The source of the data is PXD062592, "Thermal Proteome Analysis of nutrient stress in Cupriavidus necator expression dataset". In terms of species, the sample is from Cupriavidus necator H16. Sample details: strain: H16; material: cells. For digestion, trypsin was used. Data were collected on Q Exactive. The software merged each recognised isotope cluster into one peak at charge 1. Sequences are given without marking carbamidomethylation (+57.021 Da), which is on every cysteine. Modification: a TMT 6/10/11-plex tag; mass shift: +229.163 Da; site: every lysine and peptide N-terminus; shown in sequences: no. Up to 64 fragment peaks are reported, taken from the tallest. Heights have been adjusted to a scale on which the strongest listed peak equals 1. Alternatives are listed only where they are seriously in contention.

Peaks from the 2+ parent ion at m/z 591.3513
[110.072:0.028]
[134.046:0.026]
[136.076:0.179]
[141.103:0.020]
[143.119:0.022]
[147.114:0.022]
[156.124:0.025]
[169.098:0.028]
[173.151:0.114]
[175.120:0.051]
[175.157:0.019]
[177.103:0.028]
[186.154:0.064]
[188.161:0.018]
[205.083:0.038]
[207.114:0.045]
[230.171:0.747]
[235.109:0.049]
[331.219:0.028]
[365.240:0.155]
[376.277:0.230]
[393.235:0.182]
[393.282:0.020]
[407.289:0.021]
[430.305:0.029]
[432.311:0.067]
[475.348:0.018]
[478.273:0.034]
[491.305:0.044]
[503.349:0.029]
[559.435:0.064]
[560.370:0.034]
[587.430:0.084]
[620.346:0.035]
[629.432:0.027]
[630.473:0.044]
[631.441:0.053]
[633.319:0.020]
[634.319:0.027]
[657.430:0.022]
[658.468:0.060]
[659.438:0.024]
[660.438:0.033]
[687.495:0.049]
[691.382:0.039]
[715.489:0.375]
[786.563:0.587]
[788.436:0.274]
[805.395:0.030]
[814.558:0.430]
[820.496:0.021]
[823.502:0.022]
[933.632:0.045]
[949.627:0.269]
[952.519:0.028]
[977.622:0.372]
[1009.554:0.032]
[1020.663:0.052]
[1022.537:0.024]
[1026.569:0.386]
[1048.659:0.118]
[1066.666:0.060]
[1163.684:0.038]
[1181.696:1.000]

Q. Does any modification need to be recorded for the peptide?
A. The answer is no.

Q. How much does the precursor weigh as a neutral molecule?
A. 1180.688 Da, where the mass equals 2 times (m/z − 1.00728).

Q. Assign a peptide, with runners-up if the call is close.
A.
1) KAGVYAD - 98%

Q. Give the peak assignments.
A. 134.046 is y1, 136.076 is Imm-Y, 205.083 is y2, 230.171 is cleaved tag, 559.435 is a1, 587.430 is b1, 630.473 is a2, 658.468 is b2, 687.495 is a3, 715.489 is b3, 786.563 is a4, 814.558 is b4, 949.627 is a5, 977.622 is b5, 1020.663 is a6, 1048.659 is b6, 1181.696 is precursor

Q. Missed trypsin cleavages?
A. Cleavage did not occur after K1; the total is 1.

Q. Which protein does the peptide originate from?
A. Probable extra-cytoplasmic solute receptor (H16_A0198, Q0KF71), residues 322 to 328.

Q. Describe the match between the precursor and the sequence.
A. The calculated m/z comes out at 591.3502, for an error of +1.9 ppm.